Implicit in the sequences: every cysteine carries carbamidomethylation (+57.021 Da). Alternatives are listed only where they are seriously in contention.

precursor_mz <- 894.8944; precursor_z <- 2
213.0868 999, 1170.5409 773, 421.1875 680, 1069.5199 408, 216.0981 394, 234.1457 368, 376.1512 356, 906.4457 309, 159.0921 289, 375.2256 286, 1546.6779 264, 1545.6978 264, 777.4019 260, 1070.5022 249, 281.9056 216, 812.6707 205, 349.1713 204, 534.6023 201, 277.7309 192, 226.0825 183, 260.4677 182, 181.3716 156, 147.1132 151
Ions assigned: 147.1132 = y1 +K; 234.1457 = y2 +S; 349.1713 = y3 +D; 777.4019 = y7; 906.4457 = y8 +E; 1069.5199 = y9 +Y; 1545.6978 = y13; 226.0825 = b2-H2O; 216.0981 = a2; 213.0868 = int PD; 376.1512 = int PDY
Proposed sequence: NEPDYTYETDVLDSK
Estimated confidence: 99%
Next best: none
Modified residues: none | Formula: C77H113N17O32 | Calculated mass: 1787.7738 Da | Error: +0.3 ppm | Backbone bonds with an ion: 7 of 14 | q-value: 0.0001

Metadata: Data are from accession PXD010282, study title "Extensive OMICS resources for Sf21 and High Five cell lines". Species listed for the study: Spodoptera frugiperda and Trichoplusia ni. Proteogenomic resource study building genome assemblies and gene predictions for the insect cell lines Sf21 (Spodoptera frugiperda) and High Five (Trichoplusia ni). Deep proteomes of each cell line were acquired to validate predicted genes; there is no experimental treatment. The sample: strain: High Five; material: cells; extract: tryptic peptides, high pH reversed-phase prefractionated; method: MaxQuant Andromeda peak list, HCD FTMS. enzyme=trypsin. Fragment peaks have been charge-reduced to 1+ wherever their charge could be determined.